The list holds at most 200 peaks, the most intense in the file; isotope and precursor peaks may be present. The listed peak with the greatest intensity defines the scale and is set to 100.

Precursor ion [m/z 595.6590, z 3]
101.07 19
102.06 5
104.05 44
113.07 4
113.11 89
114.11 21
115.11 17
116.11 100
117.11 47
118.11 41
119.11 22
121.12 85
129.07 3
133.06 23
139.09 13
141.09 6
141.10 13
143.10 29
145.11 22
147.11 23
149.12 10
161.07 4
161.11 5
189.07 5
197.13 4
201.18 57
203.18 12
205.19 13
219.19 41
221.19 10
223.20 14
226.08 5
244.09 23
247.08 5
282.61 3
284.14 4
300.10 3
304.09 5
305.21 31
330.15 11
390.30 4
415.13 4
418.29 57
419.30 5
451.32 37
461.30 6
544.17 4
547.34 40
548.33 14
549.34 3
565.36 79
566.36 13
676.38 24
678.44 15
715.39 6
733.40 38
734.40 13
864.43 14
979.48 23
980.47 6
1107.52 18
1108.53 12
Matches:
1) [iTRAQ8plex]-IEEGMDQINK[iTRAQ8plex], probability 0.99
Modifications: an iTRAQ 8-plex tag on the N-terminus and an iTRAQ 8-plex tag on K10
Elemental formula: C62[13C]14H129N19[15N]2O25S
Error: -2.7 ppm
Explained intensity: 73%
Bonds covered: 9 of 9
Neutral mass: 1783.955 Da
Order taken from the database: none
Marked peaks: imm. Q (101.07), imm. E (102.06), imm. M (104.05), tag reporter (113.11), tag reporter (114.11), tag reporter (115.11), tag reporter (116.11), tag reporter (117.11), tag reporter (118.11), tag reporter (119.11), tag reporter (121.12), internal-GM-CO (161.07), internal-GM (189.07), internal-DQ (244.09), internal-MD (247.08), internal-GMD (304.09), intact tag (305.21), a1 (390.30), b1 (418.29), b1 13C (419.30), y1 (451.32), b2 (547.34), y2-NH3 (548.33), y2-NH3 13C (549.34), y2 (565.36), y2 13C (566.36), b3 (676.38), y3 (678.44), b4-H2O (715.39), b4 (733.40), b5 (864.43), b6 (979.48), b7 (1107.52), b7 13C (1108.53)

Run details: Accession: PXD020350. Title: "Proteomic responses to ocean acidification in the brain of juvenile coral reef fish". The sample under study is from Acanthochromis polyacanthus. Sample details: material: whole brain; time: juvenile, 5 weeks old; extract: protein, tryptic peptides, SCX fractionated; mixed channels: control and elevated CO2 (short-term, long-term, inter-generational) for sensitive and tolerant parental phenotypes. The protease here was trypsin. Measurements were performed with Q Exactive HF as the instrument.